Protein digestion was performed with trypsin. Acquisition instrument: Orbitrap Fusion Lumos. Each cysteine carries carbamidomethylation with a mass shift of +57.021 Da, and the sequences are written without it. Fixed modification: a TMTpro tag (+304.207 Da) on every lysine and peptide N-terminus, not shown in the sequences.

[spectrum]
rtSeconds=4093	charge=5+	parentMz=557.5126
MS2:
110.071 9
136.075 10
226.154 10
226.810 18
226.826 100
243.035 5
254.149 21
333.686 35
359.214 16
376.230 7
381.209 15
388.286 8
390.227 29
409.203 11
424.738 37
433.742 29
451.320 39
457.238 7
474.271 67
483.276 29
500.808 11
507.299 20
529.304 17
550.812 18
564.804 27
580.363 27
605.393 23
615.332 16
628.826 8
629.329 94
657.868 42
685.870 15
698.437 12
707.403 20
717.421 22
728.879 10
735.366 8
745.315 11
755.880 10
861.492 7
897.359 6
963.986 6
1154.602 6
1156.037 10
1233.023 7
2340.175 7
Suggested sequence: SHHISVYEIVGEQGLLHEK
Confidence: 0.99
Alternative assignments: -
Calculated monoisotopic mass: 2782.5263 Da
Matched intensity: 60%
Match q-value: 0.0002
Identified fragments:
H immonium: 110.071
Y immonium: 136.075
b3 2+: 333.686
y3 2+: 359.214
b4 2+: 390.227
b5-H2O 2+: 424.738
b5 2+: 433.742
y1: 451.320
b6-H2O 2+: 474.271
b6 2+: 483.276
y6 2+: 500.808
b2: 529.304
b7 2+: 564.804
y2: 580.363
b8 2+: 629.329
y9 2+: 657.868
b9 2+: 685.870
y10 2+: 707.403
y3: 717.421